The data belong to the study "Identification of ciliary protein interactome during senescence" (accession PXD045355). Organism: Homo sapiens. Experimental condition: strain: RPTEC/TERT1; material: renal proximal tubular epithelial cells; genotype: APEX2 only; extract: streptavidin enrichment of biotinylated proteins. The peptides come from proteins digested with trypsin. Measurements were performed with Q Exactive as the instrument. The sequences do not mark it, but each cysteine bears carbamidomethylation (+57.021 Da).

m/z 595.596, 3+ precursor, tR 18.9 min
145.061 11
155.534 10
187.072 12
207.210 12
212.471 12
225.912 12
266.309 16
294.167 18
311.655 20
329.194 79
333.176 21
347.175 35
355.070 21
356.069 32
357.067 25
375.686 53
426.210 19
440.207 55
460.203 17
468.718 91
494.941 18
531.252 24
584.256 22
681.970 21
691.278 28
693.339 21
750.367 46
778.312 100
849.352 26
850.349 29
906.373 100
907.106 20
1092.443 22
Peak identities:
| m/z | ion |
|---|---|
| 329.19 | y3 |
| 531.25 | y5 |
| 691.28 | y6 |
| 778.31 | y7 |
| 849.35 | y8 |
| 906.37 | y9 |
| 1092.44 | y11 |
| 294.17 | b2 |
| 311.66 | b6^2 |
| 693.34 | b7 |
| 347.18 | b7^2 |
| 750.37 | b8 |
| 375.69 | b8^2 |
| 440.21 | b9^2 |
| 468.72 | b10^2 |
| 426.21 | y4-18 |
| 460.20 | b10-17^2 |
| 145.06 | internal-SG |
| 187.07 | internal-GE |
Leading candidate: HRSPSGAGEGASCSDGPR - very strong
Modifications: only the fixed ones; Molecular formula: C68H109N27O28S; Share of listed intensity explained: 74%; Backbone bonds with an ion: 10 of 17; Species: Homo sapiens; Observed mass: 1783.766 Da